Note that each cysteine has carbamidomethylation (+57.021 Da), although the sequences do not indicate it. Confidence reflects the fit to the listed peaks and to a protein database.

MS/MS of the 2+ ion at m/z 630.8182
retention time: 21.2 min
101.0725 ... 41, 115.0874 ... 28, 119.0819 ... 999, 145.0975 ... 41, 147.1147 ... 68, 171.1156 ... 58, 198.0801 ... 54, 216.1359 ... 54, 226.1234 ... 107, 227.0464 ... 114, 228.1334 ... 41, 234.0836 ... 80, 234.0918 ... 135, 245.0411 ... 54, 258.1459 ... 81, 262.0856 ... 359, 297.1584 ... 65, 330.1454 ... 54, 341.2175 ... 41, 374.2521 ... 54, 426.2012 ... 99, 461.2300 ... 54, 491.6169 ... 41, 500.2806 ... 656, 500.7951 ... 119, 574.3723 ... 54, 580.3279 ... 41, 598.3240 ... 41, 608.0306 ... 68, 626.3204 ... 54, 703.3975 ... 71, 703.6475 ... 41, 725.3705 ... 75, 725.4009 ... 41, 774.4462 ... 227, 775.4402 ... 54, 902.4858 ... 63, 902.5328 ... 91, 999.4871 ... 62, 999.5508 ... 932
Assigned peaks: 147.1147 y(1) +K, 374.2521 y(3) +VQ, 574.3723 y(5) +SI, 703.3975 y(6) +E, 774.4462 y(7) +A, 902.4858 y(8) +Q, 999.5508 y(9) +P, 500.2806 y(9)^2+, 262.0856 b(2) +TC, 258.1459 y(2)-NH3, 234.0918 a(2), 226.1234 int PQ, 228.1334 int VQ, 297.1584 int PQA, 341.2175 int IVQ, 426.2012 int PQAE, 626.3204 int PQAESI, 101.0725 imm Q, 775.4402 y(7) 13C
Putative IDs: {"TCPQAESIVQK": "99%"}
Theoretical neutral mass: 1259.6180 Da
Backbone bonds with an ion: 7 of 10
Order taken from the database: T1-C2, S7-I8, V9-Q10

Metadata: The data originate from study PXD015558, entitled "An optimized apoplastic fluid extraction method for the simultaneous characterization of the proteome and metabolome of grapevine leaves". Sampled organism(s): Vitis vinifera. Experimental condition: material: leaf apoplastic fluid; extract: apoplastic proteins, methanol/ammonium acetate precipitated, in-gel trypsin digest. Peptides were produced with trypsin as the protease. MS instrument: TripleTOF 6600.